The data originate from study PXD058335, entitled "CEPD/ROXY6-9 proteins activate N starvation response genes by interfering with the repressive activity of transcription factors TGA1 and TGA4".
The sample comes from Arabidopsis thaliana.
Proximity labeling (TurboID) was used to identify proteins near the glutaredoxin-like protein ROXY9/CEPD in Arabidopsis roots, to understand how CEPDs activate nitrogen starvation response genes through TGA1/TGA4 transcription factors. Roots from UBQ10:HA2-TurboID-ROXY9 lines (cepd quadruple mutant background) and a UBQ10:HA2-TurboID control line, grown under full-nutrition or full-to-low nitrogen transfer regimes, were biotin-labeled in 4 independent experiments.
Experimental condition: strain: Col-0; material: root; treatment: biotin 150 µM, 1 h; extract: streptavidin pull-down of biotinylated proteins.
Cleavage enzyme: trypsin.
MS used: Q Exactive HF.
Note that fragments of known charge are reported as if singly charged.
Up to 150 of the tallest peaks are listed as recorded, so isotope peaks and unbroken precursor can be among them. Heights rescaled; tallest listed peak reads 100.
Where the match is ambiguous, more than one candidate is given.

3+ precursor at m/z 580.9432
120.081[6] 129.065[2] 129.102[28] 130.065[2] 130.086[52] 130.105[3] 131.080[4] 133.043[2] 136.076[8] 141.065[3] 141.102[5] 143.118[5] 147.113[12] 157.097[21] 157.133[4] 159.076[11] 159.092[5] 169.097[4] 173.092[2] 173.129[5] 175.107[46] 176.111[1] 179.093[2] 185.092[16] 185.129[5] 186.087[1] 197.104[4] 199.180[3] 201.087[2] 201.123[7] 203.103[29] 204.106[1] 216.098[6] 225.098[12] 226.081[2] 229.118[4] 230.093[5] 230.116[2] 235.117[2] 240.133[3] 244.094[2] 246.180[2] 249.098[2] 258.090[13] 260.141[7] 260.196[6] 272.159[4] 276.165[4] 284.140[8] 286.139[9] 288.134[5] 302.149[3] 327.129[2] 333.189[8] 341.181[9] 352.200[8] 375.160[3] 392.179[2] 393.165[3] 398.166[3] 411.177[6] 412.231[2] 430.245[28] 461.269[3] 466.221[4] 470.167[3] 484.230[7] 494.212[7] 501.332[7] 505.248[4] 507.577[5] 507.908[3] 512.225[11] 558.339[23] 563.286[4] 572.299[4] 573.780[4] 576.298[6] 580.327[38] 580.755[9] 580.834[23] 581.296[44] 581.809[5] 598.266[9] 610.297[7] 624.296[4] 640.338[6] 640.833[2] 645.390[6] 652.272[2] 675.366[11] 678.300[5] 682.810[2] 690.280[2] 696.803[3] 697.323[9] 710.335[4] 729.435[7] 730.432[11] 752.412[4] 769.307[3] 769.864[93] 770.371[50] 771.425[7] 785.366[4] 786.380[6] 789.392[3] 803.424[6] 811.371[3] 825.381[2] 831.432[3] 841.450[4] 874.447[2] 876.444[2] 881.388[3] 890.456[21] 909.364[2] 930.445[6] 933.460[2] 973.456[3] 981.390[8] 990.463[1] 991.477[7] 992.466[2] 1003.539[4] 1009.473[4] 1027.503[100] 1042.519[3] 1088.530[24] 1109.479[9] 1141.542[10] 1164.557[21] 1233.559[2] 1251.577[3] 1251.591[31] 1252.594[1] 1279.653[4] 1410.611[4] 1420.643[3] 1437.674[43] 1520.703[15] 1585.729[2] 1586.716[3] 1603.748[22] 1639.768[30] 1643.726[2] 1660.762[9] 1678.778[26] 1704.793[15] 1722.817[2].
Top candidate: TTTWSHPC[+57.0215]PDKPWK (confident)
Modifications: carbamidomethylation on C8
Theoretical neutral mass: 1739.8090 Da
Mass error: -0.7 ppm
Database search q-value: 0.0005
Measured neutral mass: 1739.808 Da
Residues whose order the peaks leave open: C8-D10
Fragment annotation:
  147.113 y1
  333.189 y2
  430.245 y3
  558.339 y4
  930.445 y7
  1027.503 y8
  1164.557 y9
  1251.591 y10
  1437.674 y11
  769.864 y12(2+)
  1639.768 y13
  203.103 b2
  811.371 b7
  129.102 y1-H2O
  130.086 y1-NH3
  412.231 y3-H2O
  752.412 y6-H2O
  505.248 y8-H2O(2+)
  573.780 y9-H2O(2+)
  1420.643 y11-NH3
  710.335 y11-H2O(2+)
  1520.703 y12-H2O
  185.092 b2-H2O
  286.139 b3-H2O
  175.107 a2
  197.104 SH-CO internal
  225.098 SH internal
  235.117 HP internal
  258.090 PC[+57.0215] internal
  260.141 TW-CO internal
  284.140 PW internal
  288.134 TW internal
  341.181 PDK internal
  393.165 WSH-H2O internal
  411.177 WSH internal
  470.167 PC[+57.0215]PD internal
  512.225 TWSH internal
  598.266 PC[+57.0215]PDK internal
  133.043 immonium C(cam)
  159.092 immonium W
  130.105 y1-H2O isotope
  176.111 a2 isotope
  204.106 b2 isotope
  770.371 y12(2+) isotope
  1252.594 y10 isotope